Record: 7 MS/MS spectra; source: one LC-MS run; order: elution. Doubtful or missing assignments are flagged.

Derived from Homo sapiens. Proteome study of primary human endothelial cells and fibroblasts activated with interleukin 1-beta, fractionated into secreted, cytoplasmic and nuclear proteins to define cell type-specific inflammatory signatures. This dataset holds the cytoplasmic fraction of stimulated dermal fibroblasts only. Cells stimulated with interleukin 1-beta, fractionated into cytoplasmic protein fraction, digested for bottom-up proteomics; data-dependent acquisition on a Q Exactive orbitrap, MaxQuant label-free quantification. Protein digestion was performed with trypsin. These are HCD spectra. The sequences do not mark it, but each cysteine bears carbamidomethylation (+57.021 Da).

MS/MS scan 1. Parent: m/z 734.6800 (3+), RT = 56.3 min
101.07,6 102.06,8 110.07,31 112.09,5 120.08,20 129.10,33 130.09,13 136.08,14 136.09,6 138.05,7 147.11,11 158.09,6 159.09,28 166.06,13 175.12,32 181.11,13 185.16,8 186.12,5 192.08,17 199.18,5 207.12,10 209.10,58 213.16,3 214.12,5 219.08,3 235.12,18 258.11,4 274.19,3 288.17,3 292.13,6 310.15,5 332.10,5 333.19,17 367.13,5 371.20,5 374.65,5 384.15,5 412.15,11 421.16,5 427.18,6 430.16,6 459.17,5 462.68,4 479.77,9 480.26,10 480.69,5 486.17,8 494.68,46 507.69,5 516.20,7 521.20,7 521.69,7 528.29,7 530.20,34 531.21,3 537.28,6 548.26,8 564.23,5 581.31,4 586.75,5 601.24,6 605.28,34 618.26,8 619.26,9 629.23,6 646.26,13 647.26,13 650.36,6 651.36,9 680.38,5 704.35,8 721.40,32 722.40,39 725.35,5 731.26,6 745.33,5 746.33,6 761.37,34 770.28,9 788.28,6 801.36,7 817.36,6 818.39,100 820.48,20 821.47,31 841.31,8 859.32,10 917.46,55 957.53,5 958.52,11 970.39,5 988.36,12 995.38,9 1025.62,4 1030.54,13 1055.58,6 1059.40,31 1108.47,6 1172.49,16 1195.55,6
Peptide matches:
1. AM[Oxidation]AHCGSQEALIVGGVGCNVR - confident
Fragment assignments:
- 101.07: Imm-Q
- 102.06: Imm-E
- 110.07: Imm-H
- 112.09: Imm-R-NH3
- 158.09: y1-NH3
- 175.12: y1
- 181.11: internal-AH-CO
- 185.16: internal-IV-CO
- 186.12: internal-NV-CO
- 209.10: internal-AH
- 213.16: internal-IV
- 214.12: internal-NV
- 219.08: b2
- 258.11: internal-QE
- 274.19: y2
- 332.10: internal-GCN
- 371.20: y3-NH3
- 421.16: b8-H2O++
- 427.18: b4
- 430.16: b8++
- 486.17: b9-NH3++
- 494.68: b9++
- 521.20: b10-H2O++
- 521.69: b10-NH3++
- 530.20: b10++
- 548.26: y4
- 586.75: b11++
- 605.28: y5
- 704.35: y6
- 731.26: b7
- 761.37: y7
- 801.36: y8-NH3
- 818.39: y8
- 841.31: b8-H2O
- 859.32: b8
- 917.46: y9
- 988.36: b9
- 1030.54: y10
- 1059.40: b10
- 1172.49: b11

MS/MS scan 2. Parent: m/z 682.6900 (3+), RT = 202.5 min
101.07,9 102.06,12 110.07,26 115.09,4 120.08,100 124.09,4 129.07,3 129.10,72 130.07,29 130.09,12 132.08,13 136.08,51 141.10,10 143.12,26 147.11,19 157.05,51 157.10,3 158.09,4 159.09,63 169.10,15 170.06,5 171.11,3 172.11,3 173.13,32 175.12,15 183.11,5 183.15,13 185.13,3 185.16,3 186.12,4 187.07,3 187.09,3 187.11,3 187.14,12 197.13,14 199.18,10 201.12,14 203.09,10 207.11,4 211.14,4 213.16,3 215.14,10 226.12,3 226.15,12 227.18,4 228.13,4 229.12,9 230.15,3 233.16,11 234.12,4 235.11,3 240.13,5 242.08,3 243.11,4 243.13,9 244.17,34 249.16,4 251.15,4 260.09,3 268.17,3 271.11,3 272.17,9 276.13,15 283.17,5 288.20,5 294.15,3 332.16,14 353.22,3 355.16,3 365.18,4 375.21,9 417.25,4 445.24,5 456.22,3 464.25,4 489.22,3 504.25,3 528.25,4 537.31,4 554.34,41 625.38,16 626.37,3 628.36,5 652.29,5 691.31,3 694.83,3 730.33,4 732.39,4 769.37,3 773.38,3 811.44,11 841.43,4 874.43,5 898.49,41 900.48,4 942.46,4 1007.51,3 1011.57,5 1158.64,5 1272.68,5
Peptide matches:
1. WTDGSIINFISWAPGKPR selected as M+1 - probable
Fragment assignments:
- 120.08: Imm-F
- 158.09: y1-NH3
- 159.09: Imm-W
- 175.12: y1
- 226.12: internal-APG
- 242.08: internal-DGS-H2O
- 260.09: internal-DGS
- 272.17: y2
- 283.17: internal-PGK
- 537.31: y5-NH3
- 554.34: y5
- 625.38: y6
- 773.38: b7
- 898.49: y8
- 1011.57: y9
- 1158.64: y10
- 1272.68: y11

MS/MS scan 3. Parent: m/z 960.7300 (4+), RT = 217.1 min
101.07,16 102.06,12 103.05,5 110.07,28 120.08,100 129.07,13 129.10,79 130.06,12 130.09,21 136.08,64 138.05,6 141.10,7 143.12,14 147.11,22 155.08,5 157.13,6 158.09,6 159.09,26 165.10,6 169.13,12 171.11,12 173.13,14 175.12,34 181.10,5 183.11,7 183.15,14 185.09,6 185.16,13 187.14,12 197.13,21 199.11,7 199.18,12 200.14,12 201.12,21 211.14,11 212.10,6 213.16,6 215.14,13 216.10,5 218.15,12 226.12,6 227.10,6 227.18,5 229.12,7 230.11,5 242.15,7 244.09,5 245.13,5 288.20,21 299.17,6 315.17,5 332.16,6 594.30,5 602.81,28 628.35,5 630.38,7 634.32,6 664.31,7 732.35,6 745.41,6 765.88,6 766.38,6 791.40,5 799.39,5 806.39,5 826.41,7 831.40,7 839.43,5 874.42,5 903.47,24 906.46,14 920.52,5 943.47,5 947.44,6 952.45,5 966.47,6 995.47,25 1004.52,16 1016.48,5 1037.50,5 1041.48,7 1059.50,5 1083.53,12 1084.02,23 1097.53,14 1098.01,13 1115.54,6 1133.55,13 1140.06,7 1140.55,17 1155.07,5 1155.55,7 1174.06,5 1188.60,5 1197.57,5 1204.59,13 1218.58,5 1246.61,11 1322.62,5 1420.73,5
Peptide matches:
1. KRDEKERFDPTQFQDCIIQGLTETGTDLEAVAK selected as M+1 - likely
Fragment assignments:
- 101.07: Imm-Q
- 102.06: Imm-E
- 120.08: Imm-F
- 129.10: y1-H2O
- 130.09: y1-NH3
- 147.11: y1
- 200.14: y2-H2O
- 201.12: y2-NH3
- 218.15: y2
- 242.15: internal-AVA
- 299.17: internal-IQG
- 594.30: b9-NH3++
- 602.81: b9++
- 630.38: y6
- 745.41: y7
- 765.88: b12++
- 766.38: b12++ isotope
- 831.40: b20+++
- 839.43: b13++
- 903.47: y9
- 952.45: b15-NH3++
- 1004.52: y10
- 1097.53: b17++
- 1115.54: y11-H2O
- 1133.55: y11
- 1155.07: y21++
- 1204.59: b9
- 1246.61: b20++

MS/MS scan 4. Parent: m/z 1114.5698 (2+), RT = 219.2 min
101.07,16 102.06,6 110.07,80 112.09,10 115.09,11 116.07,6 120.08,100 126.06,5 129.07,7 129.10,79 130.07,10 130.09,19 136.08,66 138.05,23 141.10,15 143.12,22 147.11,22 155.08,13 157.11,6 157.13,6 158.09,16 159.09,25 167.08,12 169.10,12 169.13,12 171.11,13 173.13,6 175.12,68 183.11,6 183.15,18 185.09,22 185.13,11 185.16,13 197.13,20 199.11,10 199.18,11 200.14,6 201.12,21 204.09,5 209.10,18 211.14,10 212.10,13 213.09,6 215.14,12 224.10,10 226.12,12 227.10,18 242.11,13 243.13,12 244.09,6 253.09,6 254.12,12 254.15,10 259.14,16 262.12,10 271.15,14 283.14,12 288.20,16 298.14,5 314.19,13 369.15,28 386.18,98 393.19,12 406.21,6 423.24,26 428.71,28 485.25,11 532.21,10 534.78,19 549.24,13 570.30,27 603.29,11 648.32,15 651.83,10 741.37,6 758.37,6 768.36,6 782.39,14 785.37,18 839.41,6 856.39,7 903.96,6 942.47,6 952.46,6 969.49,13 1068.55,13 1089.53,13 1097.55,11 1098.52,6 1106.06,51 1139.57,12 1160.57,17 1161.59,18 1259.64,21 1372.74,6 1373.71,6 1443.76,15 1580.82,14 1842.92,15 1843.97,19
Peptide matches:
1. RNDYVHALVAYFNIEFTR - confident
Fragment assignments:
- 102.06: Imm-E
- 110.07: Imm-H
- 112.09: Imm-R-NH3
- 120.08: Imm-F
- 136.08: Imm-Y
- 143.12: internal-VA-CO
- 157.11: y1-H2O
- 157.13: internal-AL-CO
- 158.09: y1-NH3
- 171.11: internal-VA
- 175.12: y1
- 185.13: internal-AL
- 209.10: internal-HA
- 215.14: internal-IE-CO
- 243.13: internal-IE
- 254.12: b2-NH3
- 259.14: y2-NH3
- 262.12: internal-FN
- 271.15: b2
- 369.15: b3-NH3
- 386.18: b3
- 406.21: y3-NH3
- 423.24: y3
- 532.21: b4-NH3
- 534.78: b9++
- 549.24: b4
- 570.30: b10++
- 648.32: b5
- 651.83: b11++
- 782.39: b13++
- 785.37: b6
- 856.39: b7
- 952.46: b8-NH3
- 969.49: b8
- 1068.55: b9
- 1089.53: y8
- 1106.06: precursor-NH3++
- 1139.57: b10
- 1160.57: y9
- 1259.64: y10
- 1372.74: y11
- 1443.76: y12
- 1580.82: y13
- 1842.92: y15

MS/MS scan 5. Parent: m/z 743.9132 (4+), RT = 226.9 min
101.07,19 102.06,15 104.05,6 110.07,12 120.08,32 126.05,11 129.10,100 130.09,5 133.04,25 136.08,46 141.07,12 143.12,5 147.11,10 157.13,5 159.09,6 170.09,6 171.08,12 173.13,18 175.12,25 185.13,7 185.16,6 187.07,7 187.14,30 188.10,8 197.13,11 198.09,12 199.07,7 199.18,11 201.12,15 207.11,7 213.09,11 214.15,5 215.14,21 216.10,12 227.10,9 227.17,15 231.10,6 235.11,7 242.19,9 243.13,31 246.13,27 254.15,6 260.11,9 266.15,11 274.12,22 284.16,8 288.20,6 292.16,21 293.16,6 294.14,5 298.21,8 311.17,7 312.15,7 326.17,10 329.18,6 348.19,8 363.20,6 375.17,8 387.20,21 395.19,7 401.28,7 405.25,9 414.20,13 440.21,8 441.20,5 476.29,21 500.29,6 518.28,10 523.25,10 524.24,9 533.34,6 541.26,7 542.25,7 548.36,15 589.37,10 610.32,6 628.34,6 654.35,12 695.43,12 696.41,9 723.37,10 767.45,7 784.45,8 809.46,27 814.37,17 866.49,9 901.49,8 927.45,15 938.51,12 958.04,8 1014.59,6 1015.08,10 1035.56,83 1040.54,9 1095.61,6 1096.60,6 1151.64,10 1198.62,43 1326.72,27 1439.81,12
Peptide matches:
1. QSLETICLLLAYKIKYPENFFLLR - confident
Fragment assignments:
- 101.07: a1
- 102.06: Imm-E
- 120.08: Imm-F
- 133.04: Imm-C(cam)
- 136.08: Imm-Y
- 157.13: internal-LA-CO
- 173.13: internal-SL-CO
- 175.12: y1
- 185.13: internal-LA
- 187.14: internal-TI-CO
- 188.10: a2
- 197.13: internal-TI-H2O
- 198.09: b2-H2O
- 199.07: b2-NH3
- 199.18: internal-LL-CO
- 201.12: internal-SL
- 207.11: internal-AY-CO
- 213.09: internal-ET-H2O
- 215.14: internal-TI
- 216.10: b2
- 227.10: internal-PE
- 227.17: internal-LL
- 231.10: internal-ET
- 235.11: internal-AY
- 242.19: internal-KI
- 243.13: internal-LE
- 246.13: internal-IC-CO
- 274.12: internal-IC
- 288.20: y2
- 292.16: internal-YK
- 298.21: internal-LLA
- 311.17: b3-H2O
- 312.15: b3-NH3
- 329.18: b3
- 348.19: internal-LAY
- 363.20: internal-AYK
- 375.17: internal-TIC
- 387.20: internal-ICL
- 401.28: y3
- 405.25: internal-YKI
- 440.21: b4-H2O
- 441.20: b4-NH3
- 476.29: internal-LAYK
- 500.29: internal-ICLL
- 518.28: y8++
- 533.34: internal-YKIK
- 541.26: b5-H2O
- 542.25: b5-NH3
- 548.36: y4
- 654.35: b6-H2O
- 695.43: y5
- 784.45: y12++
- 809.46: y6
- 814.37: b7-H2O
- 901.49: y14++
- 927.45: b8-H2O
- 938.51: y7
- 958.04: y15++
- 1014.59: y16++
- 1035.56: y8
- 1040.54: b9-H2O
- 1198.62: y9
- 1326.72: y10
- 1439.81: y11

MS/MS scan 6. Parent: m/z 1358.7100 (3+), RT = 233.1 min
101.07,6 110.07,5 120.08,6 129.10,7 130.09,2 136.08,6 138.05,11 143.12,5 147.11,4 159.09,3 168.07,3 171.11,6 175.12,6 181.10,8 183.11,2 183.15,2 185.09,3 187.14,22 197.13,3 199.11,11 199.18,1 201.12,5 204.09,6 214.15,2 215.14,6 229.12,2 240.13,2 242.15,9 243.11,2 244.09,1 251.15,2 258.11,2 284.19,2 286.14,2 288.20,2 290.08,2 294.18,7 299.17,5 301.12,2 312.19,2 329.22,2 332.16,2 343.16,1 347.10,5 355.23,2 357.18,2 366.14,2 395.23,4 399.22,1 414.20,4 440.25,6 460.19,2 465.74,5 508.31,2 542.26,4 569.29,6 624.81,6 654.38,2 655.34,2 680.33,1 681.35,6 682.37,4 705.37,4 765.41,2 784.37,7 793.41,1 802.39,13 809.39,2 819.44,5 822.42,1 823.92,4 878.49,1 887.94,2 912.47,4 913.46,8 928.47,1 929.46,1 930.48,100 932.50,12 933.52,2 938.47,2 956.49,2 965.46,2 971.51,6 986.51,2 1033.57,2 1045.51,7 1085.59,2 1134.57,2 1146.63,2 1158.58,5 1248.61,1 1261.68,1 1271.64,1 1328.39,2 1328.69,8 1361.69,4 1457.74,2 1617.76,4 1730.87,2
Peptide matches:
1. TLPTLQELHLSDNLLGDAGLQLLCEGLLDPQCRLEK selected as M+1 - probable
Fragment assignments:
- 101.07: Imm-Q
- 110.07: Imm-H
- 129.10: y1-H2O
- 130.09: y1-NH3
- 143.12: internal-LG-CO
- 147.11: y1
- 171.11: internal-LG
- 181.10: internal-PT-H2O
- 183.11: internal-LS-H2O
- 187.14: a2
- 197.13: b2-H2O
- 199.11: internal-PT
- 201.12: internal-LS
- 214.15: internal-LQ-CO
- 215.14: b2
- 229.12: internal-LD
- 242.15: internal-LQ
- 244.09: internal-GDA
- 251.15: internal-LH
- 258.11: internal-QE
- 284.19: a3
- 286.14: internal-LGD
- 290.08: internal-CE
- 294.18: b3-H2O
- 299.17: internal-GLQ
- 312.19: b3
- 343.16: internal-DNL
- 347.10: internal-CEG
- 355.23: internal-LQL
- 357.18: internal-LGDA
- 395.23: b4-H2O
- 399.22: internal-LLGD
- 440.25: internal-PTLQ
- 460.19: internal-LCEG
- 465.74: y7++
- 508.31: b5-H2O
- 569.29: internal-PTLQE
- 654.38: b6
- 655.34: internal-PQCRL
- 705.37: y5
- 765.41: b7-H2O
- 784.37: internal-PQCRLE
- 809.39: y13++
- 878.49: b8-H2O
- 912.47: y7-H2O
- 913.46: y7-NH3
- 930.48: y7
- 986.51: y16++
- 1033.57: b9
- 1045.51: y8
- 1146.63: b10
- 1158.58: y9
- 1328.69: y11
- 1457.74: y12
- 1617.76: y13
- 1730.87: y14

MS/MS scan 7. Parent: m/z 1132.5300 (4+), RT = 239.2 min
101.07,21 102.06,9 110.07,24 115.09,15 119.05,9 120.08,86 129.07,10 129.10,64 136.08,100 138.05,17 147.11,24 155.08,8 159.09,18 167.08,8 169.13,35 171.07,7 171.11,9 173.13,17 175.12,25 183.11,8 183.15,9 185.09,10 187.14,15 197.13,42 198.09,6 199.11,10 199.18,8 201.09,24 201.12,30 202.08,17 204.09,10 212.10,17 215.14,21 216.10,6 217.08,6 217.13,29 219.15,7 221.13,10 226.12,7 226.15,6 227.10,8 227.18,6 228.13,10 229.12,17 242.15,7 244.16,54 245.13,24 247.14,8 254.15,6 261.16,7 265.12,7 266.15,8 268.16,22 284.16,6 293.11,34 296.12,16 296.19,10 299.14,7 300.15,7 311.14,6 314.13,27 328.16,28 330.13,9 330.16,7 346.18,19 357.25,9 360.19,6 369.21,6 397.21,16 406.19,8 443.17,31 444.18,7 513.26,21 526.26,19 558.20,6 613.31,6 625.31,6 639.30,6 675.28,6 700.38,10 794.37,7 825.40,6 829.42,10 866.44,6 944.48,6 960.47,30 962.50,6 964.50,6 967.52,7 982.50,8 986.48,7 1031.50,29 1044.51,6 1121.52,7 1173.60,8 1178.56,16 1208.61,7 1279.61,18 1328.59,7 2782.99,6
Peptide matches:
1. ITVEEALAHPYLEQ[Deamidated]YYDPTDEPVAEEPFTFAMELDDLPK - possible
2. ITVEEALAHPYLEQYYDPTDEPVAEEPFTFAMELDDLPK selected as M+1 - unlikely
Deamidation and a 13C precursor both add about 1 Da.
Fragment assignments under the best match:
- 102.06: Imm-E
- 110.07: Imm-H
- 120.08: Imm-F
- 129.10: y1-H2O
- 136.08: Imm-Y
- 147.11: y1
- 187.14: a2
- 197.13: b2-H2O
- 215.14: b2
- 226.15: y2-H2O
- 244.16: y2
- 268.16: internal-PVA
- 296.12: internal-DPT-H2O
- 296.19: b3-H2O
- 300.15: internal-VAE
- 314.13: internal-DPT
- 328.16: internal-PFT-H2O
- 330.13: internal-EEA
- 330.16: internal-TVE
- 346.18: internal-PFT
- 357.25: y3
- 397.21: internal-EPVA
- 443.17: internal-PTDE
- 625.31: b6-H2O
- 639.30: internal-PTDEPV
- 700.38: y6
- 829.42: y7
- 960.47: y8
- 964.50: b9
- 1031.50: y9
- 1178.56: y10
- 1279.61: y11